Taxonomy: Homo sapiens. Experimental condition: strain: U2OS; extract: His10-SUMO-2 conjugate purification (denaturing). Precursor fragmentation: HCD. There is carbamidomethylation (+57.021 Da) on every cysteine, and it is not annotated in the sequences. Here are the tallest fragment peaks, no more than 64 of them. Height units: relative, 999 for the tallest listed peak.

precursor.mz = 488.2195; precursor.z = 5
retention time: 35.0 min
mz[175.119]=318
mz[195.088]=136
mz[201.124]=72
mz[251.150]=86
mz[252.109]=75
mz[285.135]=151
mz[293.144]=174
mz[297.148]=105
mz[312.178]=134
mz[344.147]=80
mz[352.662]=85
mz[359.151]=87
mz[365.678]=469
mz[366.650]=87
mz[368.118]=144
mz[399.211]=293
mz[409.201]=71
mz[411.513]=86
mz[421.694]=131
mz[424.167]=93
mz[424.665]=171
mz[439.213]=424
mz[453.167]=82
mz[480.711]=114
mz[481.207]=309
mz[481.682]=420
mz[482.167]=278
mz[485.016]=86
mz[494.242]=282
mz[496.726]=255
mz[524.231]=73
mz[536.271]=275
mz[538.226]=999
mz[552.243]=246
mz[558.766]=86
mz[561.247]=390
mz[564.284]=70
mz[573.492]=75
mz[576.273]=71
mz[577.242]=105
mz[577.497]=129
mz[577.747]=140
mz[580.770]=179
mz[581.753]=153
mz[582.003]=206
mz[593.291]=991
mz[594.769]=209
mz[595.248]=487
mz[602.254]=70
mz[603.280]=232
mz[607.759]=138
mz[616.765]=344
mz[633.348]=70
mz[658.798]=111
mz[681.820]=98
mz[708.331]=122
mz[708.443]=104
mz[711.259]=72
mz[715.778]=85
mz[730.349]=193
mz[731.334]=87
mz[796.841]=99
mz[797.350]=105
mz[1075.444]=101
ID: LGGHDDLHDDLQEDFHGHSHR
Confidence: 99%
Modified residues: none
Formula: C102H145N35O36
Theoretical neutral mass: 2436.0591 Da
Explained intensity: 66%
Bonds covered: 15 of 20
Source protein: Zinc transporter SLC39A7 (SLC39A7, Q92504)
Observed mass: 2436.061 Da
Order not shown by the fragments: L1-D6
Marked peaks:
538.23 → b10^2
593.29 → y5
595.25 → b6
365.68 → y6^2
439.21 → y7^2
561.25 → y9^2
616.77 → y10-NH3^2
175.12 → y1
481.21 → int(HDDL)
399.21 → y3
536.27 → y4
496.73 → y8^2
552.24 → y9-H2O^2
594.77 → b11^2
730.35 → y6
293.14 → y7^3
285.14 → int(FH)
368.12 → int(HDD)
195.09 → int(GH)
312.18 → y2
708.33 → b7
480.71 → b9^2
658.80 → b12^2
297.15 → y5^2
1075.44 → b10
796.84 → y13^2
681.82 → y11^2
359.15 → b10^3
251.15 → int(LH)
344.15 → int(DDL)
252.11 → int(GGH)